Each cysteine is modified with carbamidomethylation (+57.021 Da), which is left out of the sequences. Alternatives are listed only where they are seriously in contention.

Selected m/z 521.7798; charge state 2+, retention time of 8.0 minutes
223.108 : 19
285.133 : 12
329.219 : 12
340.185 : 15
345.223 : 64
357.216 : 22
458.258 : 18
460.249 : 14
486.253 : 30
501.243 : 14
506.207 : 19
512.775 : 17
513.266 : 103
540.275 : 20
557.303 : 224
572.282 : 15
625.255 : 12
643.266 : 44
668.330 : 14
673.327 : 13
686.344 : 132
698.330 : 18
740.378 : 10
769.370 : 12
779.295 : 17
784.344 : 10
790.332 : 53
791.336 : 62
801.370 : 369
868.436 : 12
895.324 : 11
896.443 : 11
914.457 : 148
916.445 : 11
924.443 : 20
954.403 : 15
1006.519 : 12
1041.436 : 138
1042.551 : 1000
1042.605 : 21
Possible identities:
* KIDEPDAVR - 99%
Mods: none; Theoretical neutral mass: 1041.5455 Da; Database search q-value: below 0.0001; From protein: Outer spore wall protein RRT8 (RRT8, Q08219); Protein positions: 209-217; Residues whose order the peaks leave open: none
Annotation:
m/z 329.22: a3
m/z 340.19: b3-NH3
m/z 345.22: y3
m/z 357.22: b3
m/z 458.26: a4
m/z 460.25: y4
m/z 486.25: b4
m/z 512.78: parent-H2O++
m/z 513.27: parent-NH3++
m/z 540.28: y5-NH3
m/z 557.30: y5
m/z 668.33: y6-H2O
m/z 686.34: y6
m/z 698.33: b6
m/z 769.37: b7
m/z 784.34: y7-NH3
m/z 801.37: y7
m/z 868.44: b8
m/z 896.44: y8-H2O
m/z 914.46: y8
m/z 1042.55: parent
Apparently also in the isolation window: SYFHEDDK/2 at m/z 520.72, with y4 506.21, y5 643.27, b6 779.30, y6 790.33

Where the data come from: Species: Saccharomyces cerevisiae. Recorded for this sample: strain: BY4741; material: isolated vacuoles; genotype: vps35 deletion; time: stationary phase. Proteolytic enzyme: trypsin. The instrument used was timsTOF Pro.